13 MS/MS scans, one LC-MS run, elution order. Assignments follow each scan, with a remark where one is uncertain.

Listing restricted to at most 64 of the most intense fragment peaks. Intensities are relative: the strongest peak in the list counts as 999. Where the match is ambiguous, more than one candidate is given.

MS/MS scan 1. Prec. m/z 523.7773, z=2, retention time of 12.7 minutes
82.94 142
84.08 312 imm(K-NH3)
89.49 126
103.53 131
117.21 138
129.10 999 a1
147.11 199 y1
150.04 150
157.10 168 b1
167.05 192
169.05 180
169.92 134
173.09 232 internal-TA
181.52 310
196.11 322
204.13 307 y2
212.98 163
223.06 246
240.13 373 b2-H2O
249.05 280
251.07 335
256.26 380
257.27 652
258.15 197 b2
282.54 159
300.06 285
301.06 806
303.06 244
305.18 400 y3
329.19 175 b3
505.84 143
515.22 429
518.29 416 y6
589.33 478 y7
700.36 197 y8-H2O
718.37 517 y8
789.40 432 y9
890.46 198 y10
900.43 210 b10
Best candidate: [Formyl]-KTAEAGGVTGK
Conf.: medium
Not ruled out: K[Formyl]TAEAGGVTGK [very low]
Measured neutral mass: 1045.540 Da

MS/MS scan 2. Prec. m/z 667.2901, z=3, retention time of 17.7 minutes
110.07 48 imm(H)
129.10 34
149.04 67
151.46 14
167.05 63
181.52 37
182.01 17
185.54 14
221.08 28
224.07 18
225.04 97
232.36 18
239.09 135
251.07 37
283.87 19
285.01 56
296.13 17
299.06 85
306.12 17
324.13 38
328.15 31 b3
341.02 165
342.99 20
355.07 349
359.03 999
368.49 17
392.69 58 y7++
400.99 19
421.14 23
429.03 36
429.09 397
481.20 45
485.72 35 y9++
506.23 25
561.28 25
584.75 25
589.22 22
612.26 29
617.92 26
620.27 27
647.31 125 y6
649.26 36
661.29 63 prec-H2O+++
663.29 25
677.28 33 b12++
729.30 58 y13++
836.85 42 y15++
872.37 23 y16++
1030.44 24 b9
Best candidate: [Formyl]-IDASKNEEDEGHSNSSPR
Conf.: very low
Measured neutral mass: 1998.848 Da

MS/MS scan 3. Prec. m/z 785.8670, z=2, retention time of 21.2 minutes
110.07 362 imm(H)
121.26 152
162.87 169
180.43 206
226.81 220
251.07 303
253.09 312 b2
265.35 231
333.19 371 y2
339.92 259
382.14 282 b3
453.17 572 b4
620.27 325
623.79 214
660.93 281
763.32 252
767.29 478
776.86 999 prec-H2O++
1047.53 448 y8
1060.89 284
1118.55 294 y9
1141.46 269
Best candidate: [Formyl]-HSEAATAQREEWK
Conf.: very low
Not ruled out: HS[Formyl]EAATAQREEWK [very low]
Measured neutral mass: 1569.719 Da

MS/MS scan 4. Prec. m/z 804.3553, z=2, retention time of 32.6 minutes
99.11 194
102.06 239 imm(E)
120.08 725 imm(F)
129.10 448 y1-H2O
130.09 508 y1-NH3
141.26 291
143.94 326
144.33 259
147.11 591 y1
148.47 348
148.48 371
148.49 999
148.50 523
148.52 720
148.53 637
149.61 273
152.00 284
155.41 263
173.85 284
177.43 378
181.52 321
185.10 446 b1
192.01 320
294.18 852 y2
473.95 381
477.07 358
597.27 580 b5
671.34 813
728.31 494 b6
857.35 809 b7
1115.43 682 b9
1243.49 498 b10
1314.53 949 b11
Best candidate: [Formyl]-RPAEDMEEEQAFK
Conf.: medium
Measured neutral mass: 1606.696 Da

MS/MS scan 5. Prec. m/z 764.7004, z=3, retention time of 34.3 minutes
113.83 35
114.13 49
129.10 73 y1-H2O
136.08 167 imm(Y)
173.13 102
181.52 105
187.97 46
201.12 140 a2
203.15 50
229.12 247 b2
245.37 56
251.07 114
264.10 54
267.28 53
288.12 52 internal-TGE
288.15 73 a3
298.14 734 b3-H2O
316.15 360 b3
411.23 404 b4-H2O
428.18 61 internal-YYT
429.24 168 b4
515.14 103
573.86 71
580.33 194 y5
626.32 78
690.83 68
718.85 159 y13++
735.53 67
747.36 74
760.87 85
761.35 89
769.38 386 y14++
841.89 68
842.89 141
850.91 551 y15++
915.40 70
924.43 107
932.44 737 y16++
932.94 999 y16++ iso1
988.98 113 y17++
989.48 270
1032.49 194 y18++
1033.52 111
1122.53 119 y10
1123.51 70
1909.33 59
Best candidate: [Formyl]-SISLYYTGEKGQNQDYRGGK
Conf.: very low
Measured neutral mass: 2291.079 Da

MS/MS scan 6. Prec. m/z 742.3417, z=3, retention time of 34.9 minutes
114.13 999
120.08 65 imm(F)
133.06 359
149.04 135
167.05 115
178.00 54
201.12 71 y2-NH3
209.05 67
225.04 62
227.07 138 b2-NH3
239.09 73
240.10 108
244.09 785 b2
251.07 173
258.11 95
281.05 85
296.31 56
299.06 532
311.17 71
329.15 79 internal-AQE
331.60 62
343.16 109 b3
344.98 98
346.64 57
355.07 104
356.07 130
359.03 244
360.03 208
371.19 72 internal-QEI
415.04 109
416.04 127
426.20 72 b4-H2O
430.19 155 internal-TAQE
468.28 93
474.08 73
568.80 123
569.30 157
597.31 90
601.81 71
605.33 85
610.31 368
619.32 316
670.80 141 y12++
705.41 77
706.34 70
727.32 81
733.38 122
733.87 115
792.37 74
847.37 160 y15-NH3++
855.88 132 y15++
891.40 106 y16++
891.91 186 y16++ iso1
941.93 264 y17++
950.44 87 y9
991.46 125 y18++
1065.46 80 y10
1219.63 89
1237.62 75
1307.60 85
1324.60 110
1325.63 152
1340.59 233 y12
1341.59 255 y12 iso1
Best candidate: DQVTAQEIFQDNHED[Dehydrated]GPTAK
Conf.: very low
Not ruled out: DQVTAQEIFQD[Dehydrated]NHEDGPTAK [very low]
Measured neutral mass: 2224.003 Da

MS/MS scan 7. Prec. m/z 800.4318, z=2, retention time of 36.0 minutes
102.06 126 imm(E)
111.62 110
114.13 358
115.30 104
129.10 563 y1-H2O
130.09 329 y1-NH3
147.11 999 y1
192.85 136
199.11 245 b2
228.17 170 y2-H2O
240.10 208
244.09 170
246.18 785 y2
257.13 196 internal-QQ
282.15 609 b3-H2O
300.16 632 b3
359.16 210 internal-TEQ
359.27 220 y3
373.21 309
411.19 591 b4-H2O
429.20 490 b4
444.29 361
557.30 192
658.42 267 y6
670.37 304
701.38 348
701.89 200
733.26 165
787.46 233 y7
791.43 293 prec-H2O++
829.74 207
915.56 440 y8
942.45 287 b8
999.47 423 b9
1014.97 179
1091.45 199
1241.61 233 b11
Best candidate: [Formyl]-GITEQQKEGLEIVK
Conf.: fairly high
PTMs: formylation on the N-terminus
Error: -1.6 ppm
Measured neutral mass: 1598.849 Da

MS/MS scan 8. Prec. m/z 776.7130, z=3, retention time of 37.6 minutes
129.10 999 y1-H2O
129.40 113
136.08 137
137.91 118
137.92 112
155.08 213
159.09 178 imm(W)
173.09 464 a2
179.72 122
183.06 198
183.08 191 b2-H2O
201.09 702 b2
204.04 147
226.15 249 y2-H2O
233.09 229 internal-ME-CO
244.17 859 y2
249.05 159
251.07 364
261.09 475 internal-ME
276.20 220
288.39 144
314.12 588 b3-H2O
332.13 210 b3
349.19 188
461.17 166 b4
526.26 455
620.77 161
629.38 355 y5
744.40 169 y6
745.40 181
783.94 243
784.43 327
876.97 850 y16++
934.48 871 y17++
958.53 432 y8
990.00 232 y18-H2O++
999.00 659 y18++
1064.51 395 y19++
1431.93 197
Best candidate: EAMEDGEID[Dehydrated]GNKVTLDWAKPK
Conf.: very low
Measured neutral mass: 2327.117 Da

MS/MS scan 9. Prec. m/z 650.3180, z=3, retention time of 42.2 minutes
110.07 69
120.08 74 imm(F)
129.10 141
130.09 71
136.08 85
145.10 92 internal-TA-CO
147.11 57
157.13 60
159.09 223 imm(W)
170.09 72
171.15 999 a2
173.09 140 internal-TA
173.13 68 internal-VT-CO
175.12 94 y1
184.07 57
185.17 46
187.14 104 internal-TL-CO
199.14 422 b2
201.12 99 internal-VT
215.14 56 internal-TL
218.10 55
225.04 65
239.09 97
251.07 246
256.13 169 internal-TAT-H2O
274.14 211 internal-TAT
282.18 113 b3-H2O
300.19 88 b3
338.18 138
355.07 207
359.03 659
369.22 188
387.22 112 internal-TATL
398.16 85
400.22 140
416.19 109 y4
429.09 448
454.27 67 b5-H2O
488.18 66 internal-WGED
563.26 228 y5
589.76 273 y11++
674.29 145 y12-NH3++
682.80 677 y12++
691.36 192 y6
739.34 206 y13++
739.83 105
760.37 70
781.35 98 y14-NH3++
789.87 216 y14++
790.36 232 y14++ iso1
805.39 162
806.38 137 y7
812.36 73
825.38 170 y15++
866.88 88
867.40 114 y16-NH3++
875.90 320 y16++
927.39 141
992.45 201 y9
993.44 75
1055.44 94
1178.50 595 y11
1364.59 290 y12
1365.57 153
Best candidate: VVTATLWGEDADKFD[Dehydrated]GSR
Conf.: medium
Not ruled out: VVTATLWGEDADKFDGS[Dehydrated]R [very low]
Measured neutral mass: 1947.932 Da

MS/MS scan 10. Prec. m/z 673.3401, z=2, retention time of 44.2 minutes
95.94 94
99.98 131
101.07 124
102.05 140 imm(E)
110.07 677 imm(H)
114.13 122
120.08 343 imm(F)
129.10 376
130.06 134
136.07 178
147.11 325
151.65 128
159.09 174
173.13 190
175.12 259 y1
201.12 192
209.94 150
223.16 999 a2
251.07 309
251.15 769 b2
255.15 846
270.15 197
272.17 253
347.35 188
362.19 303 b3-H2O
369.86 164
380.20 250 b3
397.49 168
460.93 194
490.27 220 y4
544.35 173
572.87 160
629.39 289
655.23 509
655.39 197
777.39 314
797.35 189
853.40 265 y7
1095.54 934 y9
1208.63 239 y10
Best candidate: HIEIFTDLS[Formyl]SR
Conf.: low
Not ruled out: HIEIFTDLSS[Formyl]R [low]
Measured neutral mass: 1344.666 Da

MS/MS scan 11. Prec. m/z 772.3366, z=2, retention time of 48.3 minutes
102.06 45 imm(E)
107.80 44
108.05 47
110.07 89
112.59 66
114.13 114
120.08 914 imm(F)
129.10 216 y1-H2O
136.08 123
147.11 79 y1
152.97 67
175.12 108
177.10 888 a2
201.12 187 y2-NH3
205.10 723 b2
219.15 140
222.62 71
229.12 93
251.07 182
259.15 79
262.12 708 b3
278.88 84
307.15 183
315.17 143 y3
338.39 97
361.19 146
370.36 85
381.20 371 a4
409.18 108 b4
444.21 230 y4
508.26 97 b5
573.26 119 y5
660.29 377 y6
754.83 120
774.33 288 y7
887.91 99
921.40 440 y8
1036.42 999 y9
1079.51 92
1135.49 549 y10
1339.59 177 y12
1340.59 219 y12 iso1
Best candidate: GFGFVDFNSEED[Dehydrated]AK
Conf.: fairly high
PTMs: dehydration on D12
Error: -2.6 ppm
Measured neutral mass: 1542.659 Da

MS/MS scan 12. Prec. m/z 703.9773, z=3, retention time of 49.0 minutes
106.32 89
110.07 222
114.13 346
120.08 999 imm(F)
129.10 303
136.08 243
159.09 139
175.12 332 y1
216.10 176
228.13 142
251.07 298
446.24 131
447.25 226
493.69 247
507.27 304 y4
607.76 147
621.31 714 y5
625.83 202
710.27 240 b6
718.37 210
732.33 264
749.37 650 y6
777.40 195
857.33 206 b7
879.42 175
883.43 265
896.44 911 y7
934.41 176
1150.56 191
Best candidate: DKNEQAFEEVFQNANFR with an aluminium ion in place of three protons (+23.958 Da) (unlocalised)
Conf.: fairly high
Measured neutral mass: 2108.910 Da

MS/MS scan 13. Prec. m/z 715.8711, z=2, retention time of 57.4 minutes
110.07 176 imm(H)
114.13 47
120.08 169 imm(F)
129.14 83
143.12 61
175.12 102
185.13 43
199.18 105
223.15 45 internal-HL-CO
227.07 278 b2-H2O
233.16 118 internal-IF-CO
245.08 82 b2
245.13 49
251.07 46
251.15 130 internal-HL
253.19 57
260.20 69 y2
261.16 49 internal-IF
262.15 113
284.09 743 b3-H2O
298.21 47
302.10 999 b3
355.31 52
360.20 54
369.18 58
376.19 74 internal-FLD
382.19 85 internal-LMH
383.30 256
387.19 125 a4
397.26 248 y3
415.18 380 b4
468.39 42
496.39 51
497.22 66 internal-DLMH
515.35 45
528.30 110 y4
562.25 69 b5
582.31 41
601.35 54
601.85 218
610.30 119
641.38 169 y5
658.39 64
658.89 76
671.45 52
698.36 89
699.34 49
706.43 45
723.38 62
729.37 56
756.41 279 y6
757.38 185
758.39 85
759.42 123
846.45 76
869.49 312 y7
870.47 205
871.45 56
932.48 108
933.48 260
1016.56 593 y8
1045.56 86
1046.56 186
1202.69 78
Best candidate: [Formyl]-DTGIFLDLMHLK
Conf.: fairly high
PTMs: formylation on the N-terminus
Error: +0.1 ppm
Measured neutral mass: 1429.728 Da

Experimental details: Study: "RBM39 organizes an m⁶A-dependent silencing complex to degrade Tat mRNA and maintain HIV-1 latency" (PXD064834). The sample material stems from Homo sapiens. Recorded for this sample: strain: J-Lat 10.6 (latently HIV-1-infected Jurkat); material: cell lysate; extract: RNA pull-down eluate. The digestion used trypsin. The spectra come from Orbitrap Fusion Lumos, and fragmentation was by HCD.